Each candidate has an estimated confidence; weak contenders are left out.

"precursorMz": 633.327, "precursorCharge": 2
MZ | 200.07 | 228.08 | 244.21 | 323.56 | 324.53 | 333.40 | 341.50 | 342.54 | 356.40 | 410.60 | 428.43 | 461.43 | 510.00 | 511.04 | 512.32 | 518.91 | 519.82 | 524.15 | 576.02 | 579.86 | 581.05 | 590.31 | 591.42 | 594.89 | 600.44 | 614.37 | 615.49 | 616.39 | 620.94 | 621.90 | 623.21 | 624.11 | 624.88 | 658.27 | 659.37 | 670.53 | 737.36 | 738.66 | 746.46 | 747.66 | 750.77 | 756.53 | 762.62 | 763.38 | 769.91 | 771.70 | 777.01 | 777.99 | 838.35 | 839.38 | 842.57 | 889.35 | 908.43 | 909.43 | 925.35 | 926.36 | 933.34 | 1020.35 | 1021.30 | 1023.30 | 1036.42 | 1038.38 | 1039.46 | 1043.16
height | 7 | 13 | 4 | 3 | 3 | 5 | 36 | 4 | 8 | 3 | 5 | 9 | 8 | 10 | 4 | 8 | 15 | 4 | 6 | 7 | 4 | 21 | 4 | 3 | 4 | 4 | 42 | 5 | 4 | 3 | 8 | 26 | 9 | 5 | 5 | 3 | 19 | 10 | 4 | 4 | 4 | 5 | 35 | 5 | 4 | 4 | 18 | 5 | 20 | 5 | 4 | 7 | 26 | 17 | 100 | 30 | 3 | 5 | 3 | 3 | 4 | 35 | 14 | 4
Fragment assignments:
200.07 a2
228.08 b2
341.50 b3
461.43 y4
512.32 b5-NH3
519.82 y9++
590.31 y5
591.42 y5 iso1
624.11 precursor-H2O++
658.27 b6-H2O
737.36 y6
838.35 y7
839.38 y7 iso1
908.43 y8-NH3
909.43 y8-NH3 iso1
925.35 y8
926.36 y8 iso1
933.34 b8
1038.38 y9
1039.46 y9 iso1
Candidate: NLISTFEQSAR
Estimated confidence: 99%
Mods: none
Molecular formula: C54H88N16O19
Explained intensity: 58%
Bond coverage: 7 of 10
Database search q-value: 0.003
Protein: Uncharacterized protein (BEMITA_LOCUS6367, A0A9P0CBI9)
Taxon: Bemisia tabaci
Neutral mass: 1264.639 Da

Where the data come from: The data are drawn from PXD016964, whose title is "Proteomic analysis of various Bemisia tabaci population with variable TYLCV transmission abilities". The specimen is from Bemisia tabaci. The sample: material: whole adult insects; medium: cotton seedlings. The proteins had been digested by trypsin. Spectra were acquired on LTQ Orbitrap Velos. MS2 resolution: low (0.5 m/z tolerance).